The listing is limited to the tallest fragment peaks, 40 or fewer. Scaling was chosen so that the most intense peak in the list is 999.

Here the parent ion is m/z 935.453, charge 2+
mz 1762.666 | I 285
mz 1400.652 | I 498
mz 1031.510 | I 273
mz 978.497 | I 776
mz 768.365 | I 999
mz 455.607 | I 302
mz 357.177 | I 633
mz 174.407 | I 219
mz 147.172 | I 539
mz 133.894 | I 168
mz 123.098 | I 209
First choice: VEQLGSYDPLPNSHGEK (fairly confident)
Formula: C81H124N22O29; Backbone bonds with an ion: 4 of 16; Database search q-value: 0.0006; Protein match: Small ribosomal subunit protein bS16m (MRPS16, Q9Y3D3); Order not fixed by the main ion series: V1-Q3, L4-D8, P9-L10, P11-S13, H14-K17
Fragment annotation:
mz 1762.666 | I 285 | assignment none
mz 1400.652 | I 498 | assignment b13+
mz 1031.510 | I 273 | assignment none
mz 978.497 | I 776 | assignment y9+
mz 768.365 | I 999 | assignment y7+
mz 455.607 | I 302 | assignment none
mz 357.177 | I 633 | assignment b3+
mz 174.407 | I 219 | assignment none
mz 147.172 | I 539 | assignment none
mz 133.894 | I 168 | assignment none
mz 123.098 | I 209 | assignment none

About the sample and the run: Sample species: Homo sapiens. Protease for the digest: trypsin. Recorded with HCD fragmentation (instrument: Q Exactive HF).